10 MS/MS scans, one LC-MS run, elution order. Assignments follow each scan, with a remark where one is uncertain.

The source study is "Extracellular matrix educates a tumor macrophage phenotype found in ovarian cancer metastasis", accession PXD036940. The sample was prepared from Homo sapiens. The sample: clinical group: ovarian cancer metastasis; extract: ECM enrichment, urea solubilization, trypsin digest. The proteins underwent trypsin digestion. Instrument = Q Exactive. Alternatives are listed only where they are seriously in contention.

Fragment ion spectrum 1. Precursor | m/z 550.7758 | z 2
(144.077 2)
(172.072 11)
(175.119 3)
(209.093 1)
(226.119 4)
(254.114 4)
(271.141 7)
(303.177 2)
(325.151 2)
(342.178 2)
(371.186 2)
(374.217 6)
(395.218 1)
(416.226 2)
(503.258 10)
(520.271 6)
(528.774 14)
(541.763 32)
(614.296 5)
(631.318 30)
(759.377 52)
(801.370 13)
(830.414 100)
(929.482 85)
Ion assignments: 175.119 [y1+ +R], 303.177 [y2+ +Q], 374.217 [y3+ +A], 503.258 [y4+ +E], 631.318 [y5+ +Q], 759.377 [y6+ +Q], 830.414 [y7+ +A], 929.482 [y8+ +V], 172.072 [b1+ +(carb)-Q], 271.141 [b2+ +V], 342.178 [b3+ +A], 614.296 [y5-NH3+], 371.186 [y6-H2O++], 254.114 [b2-NH3+], 325.151 [b3-NH3+], 144.077 [a1+]
Leading candidate: (carb)-QVAQQEAQR
Confidence: 75%
Measured neutral mass: 1099.537 Da

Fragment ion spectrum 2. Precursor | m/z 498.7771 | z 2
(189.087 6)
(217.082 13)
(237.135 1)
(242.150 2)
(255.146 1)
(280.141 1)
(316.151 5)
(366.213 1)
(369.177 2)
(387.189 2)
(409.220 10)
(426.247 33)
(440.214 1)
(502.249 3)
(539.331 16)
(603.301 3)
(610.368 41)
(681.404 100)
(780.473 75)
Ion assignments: 426.247 [y4+], 539.331 [y5+ +L], 610.368 [y6+ +A], 681.404 [y7+ +A], 780.473 [y8+ +V], 217.082 [b2+ +SE], 316.151 [b3+ +V], 387.189 [b4+ +A], 255.146 [y2-NH3+], 409.220 [y4-NH3+], 369.177 [b4-H2O+], 440.214 [b5-H2O+], 189.087 [a2+], 242.150 [internal-VAA]
Leading candidate: SEVAALPGPR
Confidence: 99%
Modified residues: none
Precursor error: -0.3 ppm
Measured neutral mass: 995.540 Da
Cleavage: one end was not made by the enzyme

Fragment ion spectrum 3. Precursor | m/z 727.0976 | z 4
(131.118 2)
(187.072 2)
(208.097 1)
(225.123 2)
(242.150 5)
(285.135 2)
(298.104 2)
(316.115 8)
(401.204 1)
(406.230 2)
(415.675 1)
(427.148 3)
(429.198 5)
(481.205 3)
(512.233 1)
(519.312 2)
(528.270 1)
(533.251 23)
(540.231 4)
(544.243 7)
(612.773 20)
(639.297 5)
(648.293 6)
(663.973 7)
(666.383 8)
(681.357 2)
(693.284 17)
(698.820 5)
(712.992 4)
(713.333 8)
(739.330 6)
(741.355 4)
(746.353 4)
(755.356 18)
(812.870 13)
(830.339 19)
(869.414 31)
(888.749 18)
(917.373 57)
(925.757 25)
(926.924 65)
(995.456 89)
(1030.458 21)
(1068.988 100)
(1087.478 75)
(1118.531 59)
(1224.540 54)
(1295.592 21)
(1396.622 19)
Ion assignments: 533.251 [y4+], 693.284 [y5+ +C(cam)], 830.339 [y6+ +H], 415.675 [y6++], 917.373 [y7+ +S], 1030.458 [y8+ +I], 1087.478 [y9+ +G], 544.243 [y9++], 1224.540 [y10+ +H], 612.773 [y10++], 648.293 [y11++ +A], 1396.622 [y12+ +T], 698.820 [y12++], 755.356 [y13++ +L], 812.870 [y14++ +N(deam)], 869.414 [y15++ +L], 926.924 [y16++ +D], 995.456 [y17++ +H], 663.973 [y17+++], 1068.988 [y18++ +F], 712.992 [y18+++], 1118.531 [y19++ +V], 888.749 [y23+++], 242.150 [b2+ +IQ], 746.353 [y13-H2O++], 225.123 [b2-NH3+], 540.231 [b5-NH3+], 187.072 [internal-GE], 285.135 [internal-FH], 298.104 [internal-GEE-H2O], 316.115 [internal-GEE], 401.204 [internal-N(deam)LTA], 429.198 [internal-GEEI], 481.205 [internal-HDLN(deam)], 713.333 [y18+++ isotope]
Leading candidate: IQGEEIVFHDLN(deam)LTAHGISHC(cam)PTC(cam)R
Confidence: 99%
Modified residues: deamidation on N12, carbamidomethylation on C21 and carbamidomethylation on C24
Precursor error: -1.2 ppm
Measured neutral mass: 2904.361 Da

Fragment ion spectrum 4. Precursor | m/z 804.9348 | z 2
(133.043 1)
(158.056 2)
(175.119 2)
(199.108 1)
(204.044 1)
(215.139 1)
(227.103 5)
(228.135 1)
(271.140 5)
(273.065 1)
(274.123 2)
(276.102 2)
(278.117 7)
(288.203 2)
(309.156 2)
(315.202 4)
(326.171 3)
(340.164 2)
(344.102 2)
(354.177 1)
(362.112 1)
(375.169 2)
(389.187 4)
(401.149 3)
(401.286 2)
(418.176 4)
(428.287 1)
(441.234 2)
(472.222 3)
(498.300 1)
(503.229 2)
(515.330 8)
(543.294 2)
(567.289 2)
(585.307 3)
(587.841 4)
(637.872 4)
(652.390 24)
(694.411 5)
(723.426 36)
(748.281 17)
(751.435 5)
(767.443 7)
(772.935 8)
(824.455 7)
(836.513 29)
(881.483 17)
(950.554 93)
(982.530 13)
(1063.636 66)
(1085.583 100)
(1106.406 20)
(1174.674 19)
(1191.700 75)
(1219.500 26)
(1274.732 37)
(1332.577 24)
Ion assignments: 175.119 [y1+ +R], 288.203 [y2+ +L], 401.286 [y3+ +I], 515.330 [y4+ +N], 652.390 [y5+ +H], 723.426 [y6+ +A], 836.513 [y7+ +L], 950.554 [y8+ +N], 1063.636 [y9+ +L], 1191.700 [y10+ +Q], 158.056 [b1+ +(carb)-N], 271.140 [b2+ +L], 418.176 [b3+ +M(ox)], 498.300 [y4-NH3+], 1174.674 [y10-NH3+], 587.841 [y10-NH3++], 1274.732 [y11-CH4SO+], 354.177 [b3-CH4SO+], 401.149 [b3-NH3+], 772.935 [p-CH4SO++], 228.135 [internal-LN], 276.102 [internal-M(ox)Q], 389.187 [internal-LM(ox)Q], 503.229 [internal-M(ox)QLN]
Leading candidate: (carb)-NLM(ox)QLNLAHNILR
Confidence: 80%
Measured neutral mass: 1607.855 Da

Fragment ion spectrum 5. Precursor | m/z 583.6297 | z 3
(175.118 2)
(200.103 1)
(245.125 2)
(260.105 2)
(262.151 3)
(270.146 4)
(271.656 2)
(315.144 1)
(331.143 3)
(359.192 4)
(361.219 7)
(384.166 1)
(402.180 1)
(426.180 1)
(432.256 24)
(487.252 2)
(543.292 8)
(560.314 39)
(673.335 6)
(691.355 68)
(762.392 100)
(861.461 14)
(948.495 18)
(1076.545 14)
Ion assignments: 175.118 [y1+ +R], 262.151 [y2+ +S], 361.219 [y3+ +V], 432.256 [y4+ +A], 560.314 [y5+ +Q], 691.355 [y6+ +M], 762.392 [y7+ +A], 861.461 [y8+ +V], 948.495 [y9+ +S], 1076.545 [y11+ +GA], 359.192 [b4+], 487.252 [b5+ +Q], 673.335 [b6+ +W], 245.125 [y2-NH3+], 543.292 [y5-NH3+], 271.656 [y5-H2O++], 270.146 [b3-H2O+], 200.103 [internal-AQ], 260.105 [internal-MQ], 315.144 [internal-QW], 331.143 [internal-AMQ], 402.180 [internal-WGAS]
Leading candidate: SSLAQWGASVAMQAVSR
Confidence: 99%
Modified residues: none
Precursor error: -0.2 ppm
Measured neutral mass: 1747.867 Da
Cleavage: one end was not made by the enzyme

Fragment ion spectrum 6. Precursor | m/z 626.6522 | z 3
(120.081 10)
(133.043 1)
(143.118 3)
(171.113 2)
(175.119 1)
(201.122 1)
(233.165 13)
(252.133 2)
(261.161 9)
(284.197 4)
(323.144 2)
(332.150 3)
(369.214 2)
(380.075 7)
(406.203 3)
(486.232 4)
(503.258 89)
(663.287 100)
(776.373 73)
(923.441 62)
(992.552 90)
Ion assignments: 175.119 [y1+ +R], 406.203 [y4+ +GSS], 503.258 [y5+ +P], 252.133 [y5++], 663.287 [y6+ +C(cam)], 332.150 [y6++], 776.373 [y7+ +I], 923.441 [y8+ +F], 171.113 [b2+ +GI], 284.197 [b3+ +I], 486.232 [y5-NH3+], 323.144 [y6-H2O++], 143.118 [a2+], 233.165 [internal-FI-CO], 261.161 [internal-FI], 120.081 [Imm-F], 133.043 [Imm-C(cam)]
Leading candidate: GIILDSVDAAFIC(cam)PGSSR
Confidence: 90%
Modified residues: carbamidomethylation on C13
Precursor error: -0.3 ppm
Measured neutral mass: 1876.935 Da
Cleavage: one end was not made by the enzyme

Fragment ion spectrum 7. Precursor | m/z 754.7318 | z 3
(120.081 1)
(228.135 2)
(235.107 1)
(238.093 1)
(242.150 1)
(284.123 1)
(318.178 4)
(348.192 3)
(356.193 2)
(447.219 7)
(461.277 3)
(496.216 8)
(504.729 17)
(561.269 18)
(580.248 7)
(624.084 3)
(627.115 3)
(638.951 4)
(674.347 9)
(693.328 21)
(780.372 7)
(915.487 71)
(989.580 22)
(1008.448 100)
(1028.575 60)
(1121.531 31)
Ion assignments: 318.178 [y3+ +NGK], 447.219 [y4+ +E], 674.347 [y6+ +NI], 915.487 [y9+ +GAI], 1028.575 [y10+ +I], 238.093 [b2+ +(carb)-GH], 580.248 [b5+ +LDN], 693.328 [b6+ +I], 780.372 [b7+ +S], 1008.448 [b9+ +NN], 504.729 [b9++], 1121.531 [b10+ +L], 561.269 [b10++], 496.216 [b9-NH3++], 228.135 [internal-NI], 242.150 [internal-IGA], 356.193 [internal-GAIN]
Leading candidate: (carb)-GHLDNISNNLLIGAINIENGK
Confidence: 85%
Modified residues: carbamylation on the N-terminus
Precursor error: -1.3 ppm
Measured neutral mass: 2261.174 Da

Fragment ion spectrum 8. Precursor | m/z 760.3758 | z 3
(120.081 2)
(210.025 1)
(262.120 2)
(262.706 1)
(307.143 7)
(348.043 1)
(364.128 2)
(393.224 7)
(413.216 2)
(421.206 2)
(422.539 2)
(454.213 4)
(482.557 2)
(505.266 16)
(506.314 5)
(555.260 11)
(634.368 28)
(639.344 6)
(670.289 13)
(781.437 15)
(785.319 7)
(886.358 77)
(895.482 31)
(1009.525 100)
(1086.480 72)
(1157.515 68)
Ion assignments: 307.143 [y2+ +C(cam)K], 454.213 [y3+ +F], 555.260 [y4+ +T], 670.289 [y5+ +D], 785.319 [y6+ +D], 886.358 [y7+ +T], 1086.480 [y9+ +SI], 1157.515 [y10+ +A], 393.224 [b3+ +(carb)-VIH], 506.314 [b4+ +L], 634.368 [b5+ +Q], 781.437 [b6+ +F], 895.482 [b7+ +N], 1009.525 [b8+ +N], 505.266 [b8++], 262.120 [internal-FN], 413.216 [internal-NNIA], 120.081 [Imm-F]
Leading candidate: (carb)-VIHLQFNNIASITDDTFC(cam)K
Confidence: 85%
Modified residues: carbamylation on the N-terminus and carbamidomethylation on C18
Precursor error: +0.2 ppm
Measured neutral mass: 2278.106 Da

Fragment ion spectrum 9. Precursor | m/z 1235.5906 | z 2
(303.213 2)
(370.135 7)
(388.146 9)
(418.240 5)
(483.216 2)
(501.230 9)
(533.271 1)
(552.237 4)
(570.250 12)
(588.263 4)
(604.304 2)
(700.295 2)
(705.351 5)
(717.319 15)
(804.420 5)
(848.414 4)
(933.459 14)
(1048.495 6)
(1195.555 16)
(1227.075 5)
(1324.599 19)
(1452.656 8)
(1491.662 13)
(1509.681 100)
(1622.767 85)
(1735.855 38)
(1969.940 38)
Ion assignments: 303.213 [y2+ +RK], 418.240 [y3+ +D], 533.271 [y4+ +D], 604.304 [y5+ +A], 705.351 [y6+ +T], 804.420 [y7+ +V], 933.459 [y8+ +E], 1048.495 [y9+ +D], 1195.555 [y10+ +F], 1324.599 [y11+ +E], 1452.656 [y12+ +Q], 1509.681 [y13+ +G], 1622.767 [y14+ +L], 1735.855 [y15+ +I], 1969.940 [y17+ +SF], 388.146 [b3+ +(carb)-NTE], 501.230 [b4+ +I], 588.263 [b5+ +S], 848.414 [b7+ +FI], 1491.662 [y13-H2O+], 370.135 [b3-H2O+], 483.216 [b4-H2O+], 570.250 [b5-H2O+], 717.319 [b6-H2O+], 1227.075 [p-NH3++]
Leading candidate: (carb)-NTEISFILGQEFDEVTADDRK
Confidence: 85%
Modified residues: carbamylation on the N-terminus
Precursor error: +0.3 ppm
Measured neutral mass: 2469.167 Da

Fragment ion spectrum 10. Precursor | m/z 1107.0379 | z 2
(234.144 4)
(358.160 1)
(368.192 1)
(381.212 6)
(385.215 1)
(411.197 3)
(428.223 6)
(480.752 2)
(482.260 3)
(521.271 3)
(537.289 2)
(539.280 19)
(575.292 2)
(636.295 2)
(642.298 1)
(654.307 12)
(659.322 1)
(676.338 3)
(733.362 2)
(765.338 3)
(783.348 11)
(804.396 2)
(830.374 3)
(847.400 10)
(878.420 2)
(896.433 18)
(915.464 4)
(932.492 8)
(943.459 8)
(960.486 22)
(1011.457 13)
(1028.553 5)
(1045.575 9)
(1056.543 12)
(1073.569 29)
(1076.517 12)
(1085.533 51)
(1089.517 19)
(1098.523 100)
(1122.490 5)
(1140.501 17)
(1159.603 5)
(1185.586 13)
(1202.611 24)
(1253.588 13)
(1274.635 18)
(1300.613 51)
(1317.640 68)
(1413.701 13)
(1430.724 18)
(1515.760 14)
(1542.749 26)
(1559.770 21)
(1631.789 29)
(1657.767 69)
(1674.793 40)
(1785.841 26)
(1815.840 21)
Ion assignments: 234.144 [y2+ +SK], 381.212 [y3+ +F], 482.260 [y4+ +T], 539.280 [y5+ +G], 654.307 [y6+ +D], 783.348 [y7+ +E], 896.433 [y8+ +I], 1011.457 [y9+ +D], 1140.501 [y10+ +E], 1253.588 [y11+ +I], 1785.841 [y16+], 428.223 [b3+ +(carb)-RLD], 575.292 [b4+ +F], 676.338 [b5+ +T], 733.362 [b6+ +G], 847.400 [b7+ +N], 960.486 [b8+ +L], 1073.569 [b9+ +I], 537.289 [b9++], 1202.611 [b10+ +E], 1317.640 [b11+ +D], 659.322 [b11++], 1430.724 [b12+ +I], 1559.770 [b13+ +E], 1674.793 [b14+ +D], 521.271 [y5-H2O+], 636.295 [y6-H2O+], 765.338 [y7-H2O+], 878.420 [y8-H2O+], 1122.490 [y10-H2O+], 411.197 [b3-NH3+], 830.374 [b7-NH3+], 943.459 [b8-NH3+], 1056.543 [b9-NH3+], 1185.586 [b10-NH3+], 1300.613 [b11-NH3+], 1413.701 [b12-NH3+], 1542.749 [b13-NH3+], 1657.767 [b14-NH3+], 1815.840 [b16-NH3+], 932.492 [a8+], 1045.575 [a9+], 1098.523 [p-NH3++], 358.160 [internal-IED]
Leading candidate: (carb)-RLDFTGNLIEDIEDGTFSK
Confidence: 60%
Measured neutral mass: 2212.061 Da